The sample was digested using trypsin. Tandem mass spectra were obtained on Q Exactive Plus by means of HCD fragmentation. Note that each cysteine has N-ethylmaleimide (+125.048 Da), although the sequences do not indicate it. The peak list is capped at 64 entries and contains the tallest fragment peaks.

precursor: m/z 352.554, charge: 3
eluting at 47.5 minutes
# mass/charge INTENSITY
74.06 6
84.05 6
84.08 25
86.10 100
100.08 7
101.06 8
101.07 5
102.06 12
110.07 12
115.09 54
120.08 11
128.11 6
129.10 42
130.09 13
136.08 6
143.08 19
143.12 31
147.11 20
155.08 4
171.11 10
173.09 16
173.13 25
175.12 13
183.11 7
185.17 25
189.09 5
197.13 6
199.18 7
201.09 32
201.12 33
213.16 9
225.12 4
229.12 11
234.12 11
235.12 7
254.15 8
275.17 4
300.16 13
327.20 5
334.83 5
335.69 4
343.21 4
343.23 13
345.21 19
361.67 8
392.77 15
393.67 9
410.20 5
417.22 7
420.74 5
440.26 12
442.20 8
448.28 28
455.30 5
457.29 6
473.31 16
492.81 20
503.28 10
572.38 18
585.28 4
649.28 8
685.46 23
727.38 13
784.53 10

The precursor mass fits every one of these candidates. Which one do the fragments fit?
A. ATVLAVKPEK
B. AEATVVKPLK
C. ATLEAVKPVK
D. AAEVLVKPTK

Answer D: AAEVLVKPTK.

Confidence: very high
What each peak is:
m/z 74.06: y1^2+
m/z 84.05: immonium E-18
m/z 84.08: immonium K-17
m/z 86.10: immonium L/I
m/z 102.06: immonium E
m/z 115.09: a2
m/z 129.10: y1-18
m/z 130.09: y1-17
m/z 143.08: b2
m/z 147.11: y1
m/z 173.09: internal AE-28
m/z 185.17: internal VL-28
m/z 201.09: internal AE
m/z 201.12: internal EV-28
m/z 213.16: internal VL
m/z 229.12: internal EV
m/z 300.16: internal AEV
m/z 327.20: y3-18
m/z 343.23: y6^2+
m/z 345.21: y3
m/z 392.77: y7^2+
m/z 448.28: y8-18^2+
m/z 455.30: y4-18
m/z 457.29: y8^2+
m/z 473.31: y4
m/z 492.81: y9^2+
m/z 572.38: y5
m/z 685.46: y6
m/z 784.53: y7